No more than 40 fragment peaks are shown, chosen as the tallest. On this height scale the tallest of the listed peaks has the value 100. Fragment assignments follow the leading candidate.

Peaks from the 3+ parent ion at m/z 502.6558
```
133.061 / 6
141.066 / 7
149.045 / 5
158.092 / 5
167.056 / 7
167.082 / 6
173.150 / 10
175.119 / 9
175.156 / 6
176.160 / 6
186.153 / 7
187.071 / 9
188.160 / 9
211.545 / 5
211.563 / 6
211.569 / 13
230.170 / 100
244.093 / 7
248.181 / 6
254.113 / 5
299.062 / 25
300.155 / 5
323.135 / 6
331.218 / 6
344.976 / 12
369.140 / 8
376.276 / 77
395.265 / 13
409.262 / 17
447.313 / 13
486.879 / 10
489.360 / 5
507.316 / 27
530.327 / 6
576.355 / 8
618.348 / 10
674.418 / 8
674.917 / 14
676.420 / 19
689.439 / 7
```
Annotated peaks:
230.170: tag ion
331.218: b(1)+
376.276: y(1)+
409.262: b(3)++
447.313: y(2)+
530.327: b(5)++
576.355: y(3)+
689.439: y(4)+
Proposed sequence: [TMT6plex]-TK[TMT6plex]EIEAK[TMT6plex] (secure)
Modifications: a TMT 6/10/11-plex tag on the N-terminus, a TMT 6/10/11-plex tag on K2 and a TMT 6/10/11-plex tag on K7
Formula: C59[13C]12H123N12[15N]3O19
Theoretical neutral mass: 1504.9433 Da
Precursor error: +1.5 ppm
Share of listed intensity explained: 44%
Backbone bonds with an ion: 5 of 6
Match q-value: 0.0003
Species: Mus musculus
Neutral mass: 1504.946 Da

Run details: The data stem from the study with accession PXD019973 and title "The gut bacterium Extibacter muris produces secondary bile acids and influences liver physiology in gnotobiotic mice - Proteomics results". Sample from Mus musculus. Liver lysed in urea/CHAPS buffer, desalted, TMT-10-plex labelled; nano-UPLC (C18, 150 min gradient) on Q Exactive HF; search against mouse UniProt in ProteomeDiscoverer 2.2. The sample: material: liver. Proteins were digested with trypsin. Instrument of acquisition: Q Exactive HF.